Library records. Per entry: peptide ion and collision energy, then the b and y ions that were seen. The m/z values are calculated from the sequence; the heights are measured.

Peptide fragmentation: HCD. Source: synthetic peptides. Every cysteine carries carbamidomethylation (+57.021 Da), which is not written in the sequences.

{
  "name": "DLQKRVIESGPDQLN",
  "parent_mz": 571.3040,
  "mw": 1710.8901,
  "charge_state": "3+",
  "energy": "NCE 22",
  "moz": [133.061, 229.118, 246.145, 357.177, 374.203, 427.266, 491.788, 535.304, 563.814, 612.341, 669.854, 678.367, 733.884, 790.426, 853.525, 982.568],
  "y": [49, 4, 12, 2, 1, 1, 1, 1, 5, 1, 20, 10, 100, 96, 1, 1],
  "ann": ["y1", "b2", "y2", "b3", "y3", "b7 2+", "b8 2+", "b9 2+", "b10 2+", "b11 2+", "b12 2+", "y12 2+", "b13 2+", "b14 2+", "b7", "b8"]
}

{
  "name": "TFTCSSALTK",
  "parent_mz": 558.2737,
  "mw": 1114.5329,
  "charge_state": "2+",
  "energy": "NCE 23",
  "moz": [147.113, 248.160, 249.123, 350.171, 383.692, 434.216, 507.750, 606.346, 766.376, 867.424],
  "y": [3, 5, 37, 8, 2, 22, 7, 13, 23, 100],
  "ann": ["y1", "y2", "b2", "b3", "y7 2+", "y8 2+", "y9 2+", "y6", "y7", "y8"]
}

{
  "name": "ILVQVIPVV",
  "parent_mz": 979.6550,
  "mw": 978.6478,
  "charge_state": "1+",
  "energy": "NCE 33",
  "moz": [217.155, 227.175, 314.207, 326.244, 427.292, 454.302, 553.371, 666.455],
  "y": [3, 56, 27, 48, 10, 100, 68, 5],
  "ann": ["y2", "b2", "y3", "b3", "y4", "b4", "b5", "b6"]
}

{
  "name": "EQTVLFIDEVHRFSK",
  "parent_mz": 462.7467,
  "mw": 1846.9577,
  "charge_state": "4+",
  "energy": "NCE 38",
  "moz": [147.113, 234.145, 258.108, 337.690, 359.156, 381.213, 387.224, 451.746, 458.225, 509.259, 537.314, 565.801, 571.309, 639.336, 674.373, 745.412, 902.484, 1017.511, 1130.595],
  "y": [100, 32, 28, 27, 28, 12, 25, 18, 16, 73, 32, 30, 9, 17, 68, 11, 15, 41, 5],
  "ann": ["y1", "y2", "b2", "y5 2+", "b3", "y3", "y6 2+", "y7 2+", "b4", "y8 2+", "y4", "y9 2+", "b5", "y10 2+", "y5", "y12 2+", "y7", "y8", "y9"]
}